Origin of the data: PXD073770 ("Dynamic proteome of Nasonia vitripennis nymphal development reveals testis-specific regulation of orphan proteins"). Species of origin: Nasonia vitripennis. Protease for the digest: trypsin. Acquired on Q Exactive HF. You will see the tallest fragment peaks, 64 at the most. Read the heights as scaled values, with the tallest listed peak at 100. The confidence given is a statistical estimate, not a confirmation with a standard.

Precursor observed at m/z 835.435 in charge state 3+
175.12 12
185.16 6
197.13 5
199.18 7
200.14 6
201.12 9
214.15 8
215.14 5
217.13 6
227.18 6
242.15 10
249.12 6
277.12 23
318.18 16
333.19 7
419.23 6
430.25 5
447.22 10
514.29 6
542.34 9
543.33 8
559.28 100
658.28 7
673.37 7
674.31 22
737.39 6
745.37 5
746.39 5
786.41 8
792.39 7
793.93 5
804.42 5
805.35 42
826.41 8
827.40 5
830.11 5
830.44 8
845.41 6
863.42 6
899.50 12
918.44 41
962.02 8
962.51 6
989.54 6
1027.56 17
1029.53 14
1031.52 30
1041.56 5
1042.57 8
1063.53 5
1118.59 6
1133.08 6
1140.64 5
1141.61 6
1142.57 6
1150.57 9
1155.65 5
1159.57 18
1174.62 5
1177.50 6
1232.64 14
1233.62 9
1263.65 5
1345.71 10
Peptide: GIFEPFGKIENIQLIMDPETGR
Chance of being right: 99%
Chemical formula: C113H178N28O34S | Share of listed intensity explained: 64% | Bonds covered: 13 of 21 | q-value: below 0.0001 | Measured neutral mass: 2503.283 Da | Residues the ladder does not order: G1-F3, P5-I9, P18-E19, T20-G21
Assigned peaks: 175.12 y(1), 199.18 LI-CO internal, 214.15 IQ-CO internal, 227.18 LI internal, 242.15 IQ internal, 249.12 FE-CO internal, 277.12 FE internal, 318.18 b(3), 333.19 y(3), 419.23 a(4), 430.25 PFGK internal, 447.22 b(4), 559.28 y(5), 673.37 b(12) 2+, 674.31 y(6), 737.39 b(13) 2+, 793.93 b(14) 2+, 805.35 y(7), 918.44 y(8), 989.54 b(9), 1029.53 y(18) 2+, 1031.52 y(9), 1118.59 b(10), 1142.57 y(10)-NH3, 1159.57 y(10), 1232.64 b(11), 1345.71 b(12)